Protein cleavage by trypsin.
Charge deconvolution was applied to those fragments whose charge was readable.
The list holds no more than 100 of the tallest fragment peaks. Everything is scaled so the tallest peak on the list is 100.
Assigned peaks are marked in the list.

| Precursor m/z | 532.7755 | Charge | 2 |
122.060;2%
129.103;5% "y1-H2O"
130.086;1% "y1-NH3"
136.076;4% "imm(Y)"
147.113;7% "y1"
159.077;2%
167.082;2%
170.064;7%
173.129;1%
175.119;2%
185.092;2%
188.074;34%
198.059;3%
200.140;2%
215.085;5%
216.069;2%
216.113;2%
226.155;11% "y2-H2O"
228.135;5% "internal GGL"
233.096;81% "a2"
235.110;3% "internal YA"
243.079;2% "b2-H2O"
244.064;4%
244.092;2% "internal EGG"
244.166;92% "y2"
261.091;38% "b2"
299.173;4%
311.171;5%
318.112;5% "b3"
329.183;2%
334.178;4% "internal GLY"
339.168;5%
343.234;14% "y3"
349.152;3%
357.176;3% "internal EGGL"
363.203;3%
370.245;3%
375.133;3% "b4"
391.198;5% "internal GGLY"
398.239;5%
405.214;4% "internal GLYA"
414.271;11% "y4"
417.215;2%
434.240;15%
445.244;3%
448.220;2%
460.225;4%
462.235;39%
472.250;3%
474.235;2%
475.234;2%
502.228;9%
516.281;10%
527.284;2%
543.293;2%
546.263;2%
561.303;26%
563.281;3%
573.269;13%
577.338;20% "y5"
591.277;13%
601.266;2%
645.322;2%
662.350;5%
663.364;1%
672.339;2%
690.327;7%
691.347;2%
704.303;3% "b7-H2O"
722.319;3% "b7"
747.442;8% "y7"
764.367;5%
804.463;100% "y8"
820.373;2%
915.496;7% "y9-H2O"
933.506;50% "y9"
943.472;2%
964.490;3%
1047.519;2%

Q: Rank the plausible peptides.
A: MEGGLYAVPK
Chance of being right: 99%
Lower-ranked matches: none

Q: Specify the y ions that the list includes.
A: y1, y2, y3, y4, y5, y7, y8 and y9.